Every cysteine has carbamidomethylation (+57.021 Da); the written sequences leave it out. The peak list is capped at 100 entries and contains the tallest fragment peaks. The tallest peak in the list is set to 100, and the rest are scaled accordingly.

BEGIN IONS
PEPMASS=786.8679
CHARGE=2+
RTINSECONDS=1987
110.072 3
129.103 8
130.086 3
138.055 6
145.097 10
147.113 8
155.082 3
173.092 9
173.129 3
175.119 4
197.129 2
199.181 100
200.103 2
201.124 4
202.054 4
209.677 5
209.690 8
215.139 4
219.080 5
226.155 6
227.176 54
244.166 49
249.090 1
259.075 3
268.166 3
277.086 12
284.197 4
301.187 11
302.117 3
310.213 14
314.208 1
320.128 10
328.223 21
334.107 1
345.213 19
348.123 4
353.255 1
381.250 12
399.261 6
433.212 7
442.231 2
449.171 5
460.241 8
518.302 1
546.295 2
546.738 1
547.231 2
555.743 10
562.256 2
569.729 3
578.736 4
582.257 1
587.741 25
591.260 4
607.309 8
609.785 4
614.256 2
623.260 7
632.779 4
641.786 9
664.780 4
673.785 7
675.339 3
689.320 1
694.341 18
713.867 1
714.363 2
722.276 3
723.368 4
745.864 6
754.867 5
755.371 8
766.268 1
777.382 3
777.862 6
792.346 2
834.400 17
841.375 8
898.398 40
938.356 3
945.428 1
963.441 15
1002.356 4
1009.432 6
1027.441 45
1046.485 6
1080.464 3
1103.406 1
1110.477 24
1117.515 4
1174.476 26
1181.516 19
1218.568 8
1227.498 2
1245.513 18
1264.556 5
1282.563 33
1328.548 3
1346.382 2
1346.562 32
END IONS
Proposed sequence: LITAM[Oxidation]EGM[Oxidation]SFDTPK (very high, 99%)
Chemical formula: C67H109N15O24S2
Calculated monoisotopic mass: 1571.7211 Da
Mass error: +0.1 ppm
Share of listed intensity explained: 86%
Bonds covered: 12 of 13
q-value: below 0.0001
Species: Cupriavidus necator
Neutral mass: 1571.721 Da
Fragment matches: 147.113 -> y1, 244.166 -> y2, 345.213 -> y3, 460.241 -> y4, 607.309 -> y5, 694.341 -> y6, 841.375 -> y7, 898.398 -> y8, 1027.441 -> y9, 1174.476 -> y10, 587.741 -> y10++, 1245.513 -> y11, 623.260 -> y11++, 1346.562 -> y12, 673.785 -> y12++, 227.176 -> b2, 328.223 -> b3, 399.261 -> b4, 546.295 -> b5, 675.339 -> b6, 129.103 -> y1-H2O, 130.086 -> y1-NH3, 226.155 -> y2-H2O, 442.231 -> y4-H2O, 777.382 -> y7-CH4SO, 834.400 -> y8-CH4SO, 963.441 -> y9-CH4SO, 1009.432 -> y9-H2O, 1110.477 -> y10-CH4SO, 555.743 -> y10-CH4SO++, 578.736 -> y10-H2O++, 1181.516 -> y11-CH4SO, 1227.498 -> y11-H2O, 591.260 -> y11-CH4SO++, 614.256 -> y11-H2O++, 1282.563 -> y12-CH4SO, 1328.548 -> y12-H2O, 641.786 -> y12-CH4SO++, 664.780 -> y12-H2O++, 310.213 -> b3-H2O, 381.250 -> b4-H2O, 199.181 -> a2, 518.302 -> a5, 754.867 -> precursor-CH4SO++, 777.862 -> precursor-H2O++, 145.097 -> internal TA-CO, 155.082 -> internal TA-H2O, 173.092 -> internal TA, 197.129 -> internal IT-H2O, 215.139 -> internal IT, 219.080 -> internal AM[Oxidation], 249.090 -> internal M[Oxidation]E-CO, 259.075 -> internal M[Oxidation]E-H2O, 277.086 -> internal M[Oxidation]E, 302.117 -> internal TAM[Oxidation]-H2O, 320.128 -> internal TAM[Oxidation], 334.107 -> internal M[Oxidation]EG, 348.123 -> internal AM[Oxidation]E, 433.212 -> internal ITAM[Oxidation], 449.171 -> internal TAM[Oxidation]E, 755.371 -> precursor-CH4SO++ iso1

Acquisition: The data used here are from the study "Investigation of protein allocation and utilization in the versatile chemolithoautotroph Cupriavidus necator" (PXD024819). This one is from Cupriavidus necator H16. Experimental condition: strain: H16 (DSM 428); genome: GCA_000009285.2; material: whole cells; setting: chemostat steady state; medium: minimal medium, ammonium limitation (fructose carbon source); dilution rate: 0.25 per hour. Protein cleavage by trypsin. Acquisition: HCD on Q Exactive HF.